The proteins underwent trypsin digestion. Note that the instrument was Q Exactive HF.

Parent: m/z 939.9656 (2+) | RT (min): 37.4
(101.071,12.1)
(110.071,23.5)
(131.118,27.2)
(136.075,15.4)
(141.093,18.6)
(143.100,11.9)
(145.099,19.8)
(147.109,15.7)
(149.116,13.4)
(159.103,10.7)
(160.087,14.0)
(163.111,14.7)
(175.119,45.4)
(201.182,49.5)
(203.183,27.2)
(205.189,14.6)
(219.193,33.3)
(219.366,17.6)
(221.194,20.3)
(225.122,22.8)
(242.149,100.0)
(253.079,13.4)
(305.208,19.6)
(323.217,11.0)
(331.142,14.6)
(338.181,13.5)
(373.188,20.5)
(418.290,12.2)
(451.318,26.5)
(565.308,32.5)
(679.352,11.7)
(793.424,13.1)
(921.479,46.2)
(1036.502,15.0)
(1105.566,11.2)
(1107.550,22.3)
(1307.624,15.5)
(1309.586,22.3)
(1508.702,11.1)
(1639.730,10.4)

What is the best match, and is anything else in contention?
LQMAQSDANQINNLYR - very strong

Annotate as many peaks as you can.
101.071 (immonium Q), 136.075 (immonium Y), 175.119 (y1), 225.122 (b2-NH3), 242.149 (b2), 331.142 (internal QMA), 338.181 (y2), 373.188 (b3), 565.308 (y4), 679.352 (y5), 1105.566 (y9), 1307.624 (y11)

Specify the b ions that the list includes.
b2 and b3.

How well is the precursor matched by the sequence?
The m/z should be 939.9600 in theory, so the error is +6.0 ppm.

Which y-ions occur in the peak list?
y1, y2, y4, y5, y9 and y11.